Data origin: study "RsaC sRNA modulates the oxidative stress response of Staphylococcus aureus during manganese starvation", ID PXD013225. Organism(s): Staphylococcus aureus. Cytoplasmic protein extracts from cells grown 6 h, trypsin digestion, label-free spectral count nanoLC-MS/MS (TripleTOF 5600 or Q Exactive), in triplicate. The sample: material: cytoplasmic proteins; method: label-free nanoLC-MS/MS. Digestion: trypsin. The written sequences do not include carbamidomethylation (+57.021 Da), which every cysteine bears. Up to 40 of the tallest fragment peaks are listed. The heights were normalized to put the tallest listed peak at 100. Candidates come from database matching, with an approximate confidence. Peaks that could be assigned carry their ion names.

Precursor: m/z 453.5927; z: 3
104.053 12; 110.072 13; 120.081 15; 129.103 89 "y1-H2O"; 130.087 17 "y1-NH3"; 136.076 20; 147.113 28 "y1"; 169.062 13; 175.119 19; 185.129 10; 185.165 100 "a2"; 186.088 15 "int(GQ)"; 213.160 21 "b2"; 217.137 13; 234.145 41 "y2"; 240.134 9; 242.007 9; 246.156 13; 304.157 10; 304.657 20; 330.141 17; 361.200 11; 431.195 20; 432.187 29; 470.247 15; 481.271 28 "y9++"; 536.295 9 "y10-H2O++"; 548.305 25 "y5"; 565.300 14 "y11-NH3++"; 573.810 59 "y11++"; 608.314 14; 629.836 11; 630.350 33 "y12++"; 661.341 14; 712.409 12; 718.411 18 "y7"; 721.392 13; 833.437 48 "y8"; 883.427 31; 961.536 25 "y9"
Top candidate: VIGQKDAVNSISK, 0.99
Elemental formula: C58H103N17O20
Precursor mass error: -0.2 ppm
Share of listed intensity explained: 61%
Bond coverage: 8 of 12
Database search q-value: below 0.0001
From protein: ATP-dependent Clp protease ATP-binding subunit ClpC (clpC, Q99W78)
Observed mass: 1357.756 Da